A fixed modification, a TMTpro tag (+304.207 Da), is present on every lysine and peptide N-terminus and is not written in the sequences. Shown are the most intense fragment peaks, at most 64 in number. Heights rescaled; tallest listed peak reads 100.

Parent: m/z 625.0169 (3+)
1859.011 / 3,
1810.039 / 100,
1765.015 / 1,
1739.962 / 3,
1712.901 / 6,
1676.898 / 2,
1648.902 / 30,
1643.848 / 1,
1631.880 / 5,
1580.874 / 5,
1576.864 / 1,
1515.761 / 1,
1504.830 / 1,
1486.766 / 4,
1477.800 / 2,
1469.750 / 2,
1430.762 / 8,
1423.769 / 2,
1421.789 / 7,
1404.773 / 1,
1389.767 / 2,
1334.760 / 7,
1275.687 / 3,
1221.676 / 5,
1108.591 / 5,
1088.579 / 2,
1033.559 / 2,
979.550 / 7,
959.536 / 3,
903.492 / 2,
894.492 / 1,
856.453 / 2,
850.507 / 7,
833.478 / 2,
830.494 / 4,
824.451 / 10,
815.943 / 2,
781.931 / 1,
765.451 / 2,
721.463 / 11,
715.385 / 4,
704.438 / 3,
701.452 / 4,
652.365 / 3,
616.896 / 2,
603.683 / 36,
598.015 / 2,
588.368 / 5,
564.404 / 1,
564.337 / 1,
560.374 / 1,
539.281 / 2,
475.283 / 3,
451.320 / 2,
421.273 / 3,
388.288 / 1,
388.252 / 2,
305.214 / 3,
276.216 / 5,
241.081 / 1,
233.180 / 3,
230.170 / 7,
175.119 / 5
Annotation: {"y1": 175.12, "intact tag": 305.21, "b2-CH4SO": 475.28, "b2": 539.28, "b3-CH4SO": 588.37, "precursor-CH4SO^3": 603.68, "b3": 652.37, "b4-CH4SO": 701.45, "y4-NH3": 704.44, "y4": 721.46, "b4": 765.45, "b5-CH4SO": 830.49, "y5-NH3": 833.48, "y5": 850.51, "b5": 894.49, "b6-CH4SO": 959.54, "y6": 979.55, "b7-CH4SO": 1088.58, "y7": 1108.59, "y8": 1221.68, "y9": 1334.76, "y10-NH3": 1404.77, "y10": 1421.79}
Sequence: M[+15.9949]SLIEEEGGKR
Match confidence: confident
Modifications: oxidation on M1
Chemical formula: C67[13C]14H139N17[15N]4O26S
Calculated mass: 1872.0272 Da
Precursor mass error: +0.9 ppm
Explained intensity: 36%
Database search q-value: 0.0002
Protein match: Glycogen phosphorylase, liver form (Pygl, Q9ET01)
Residues: 429-439
Precursor neutral mass: 1872.029 Da
Order not fixed by the main ion series: G8-K10

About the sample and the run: This sample is of Mus musculus origin. Sample conditions: strain: C57BL/6J; genotype: wild type; mixed in run: ages 6, 15, 24 and 30 months. Digestion: trypsin. Instrument | Orbitrap Fusion Lumos.